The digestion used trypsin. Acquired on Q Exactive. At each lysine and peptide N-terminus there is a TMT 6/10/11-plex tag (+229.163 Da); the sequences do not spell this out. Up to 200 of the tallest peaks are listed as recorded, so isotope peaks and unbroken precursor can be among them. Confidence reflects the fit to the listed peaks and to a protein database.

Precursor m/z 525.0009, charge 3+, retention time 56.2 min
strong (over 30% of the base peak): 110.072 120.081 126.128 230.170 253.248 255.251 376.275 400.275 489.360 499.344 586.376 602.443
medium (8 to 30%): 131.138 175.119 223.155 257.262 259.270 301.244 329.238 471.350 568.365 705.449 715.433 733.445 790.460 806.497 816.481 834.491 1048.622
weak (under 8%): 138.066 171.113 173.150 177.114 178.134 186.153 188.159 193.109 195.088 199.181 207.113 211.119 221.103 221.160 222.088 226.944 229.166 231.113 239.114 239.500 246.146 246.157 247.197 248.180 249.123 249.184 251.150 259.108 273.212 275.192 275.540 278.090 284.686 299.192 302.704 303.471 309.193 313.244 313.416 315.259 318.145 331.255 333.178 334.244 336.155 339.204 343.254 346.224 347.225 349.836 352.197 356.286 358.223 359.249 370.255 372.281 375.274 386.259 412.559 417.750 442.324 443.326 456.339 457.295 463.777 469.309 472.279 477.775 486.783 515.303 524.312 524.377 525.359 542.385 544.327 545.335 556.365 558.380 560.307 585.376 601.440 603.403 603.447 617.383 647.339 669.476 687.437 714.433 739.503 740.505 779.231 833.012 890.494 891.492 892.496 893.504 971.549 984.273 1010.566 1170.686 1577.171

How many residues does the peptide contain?
A total of 10 residues.

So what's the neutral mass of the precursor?
1571.981 Da, i.e. (m/z − 1.00728) × 3.

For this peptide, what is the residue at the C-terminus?
The residue is lysine (K).

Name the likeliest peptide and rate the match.
* VAVSFTHIIK: 0.99

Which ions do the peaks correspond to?
imm(H) 110.072 | imm(F) 120.081 | tag reporter 126.128 | tag reporter 131.138 | int(AV) 171.113 | int(TH-CO) 211.119 | int(TH-H2O) 221.103 | int(HI-CO) 223.155 | cleaved tag 230.170 | int(FT-H2O) 231.113 | int(TH) 239.114 | int(FT) 249.123 | int(HI) 251.150 | a1 301.244 | int(SFT-H2O) 318.145 | b1 329.238 | int(SFT) 336.155 | int(THI) 352.197 | y1-NH3 359.249 | y4 2+ 370.255 | a2 372.281 | y1 376.275 | b2 400.275 | a3 471.350 | y2 489.360 | b3 499.344 | a4 558.380 | b4-H2O 568.365 | b4 586.376 | y3 602.443 | y3 isotope 603.447 | a5 705.449 | b5-H2O 715.433 | b5 733.445 | y4 739.503 | y4 isotope 740.505 | a6 806.497 | b6-H2O 816.481 | b6 834.491 | b7 971.549

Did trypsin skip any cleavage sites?
None present.

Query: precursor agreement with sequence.
Taking 525.0008 as the calculated m/z, the error equals +0.2 ppm.

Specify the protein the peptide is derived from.
Glycerol-3-phosphate O-acyltransferase 2 (KIW84_040215, A0A9D5APF7, Pisum sativum), residues 246 to 255; number of other genes with the same peptide: 4.

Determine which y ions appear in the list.
y1, y2, y3 and y4.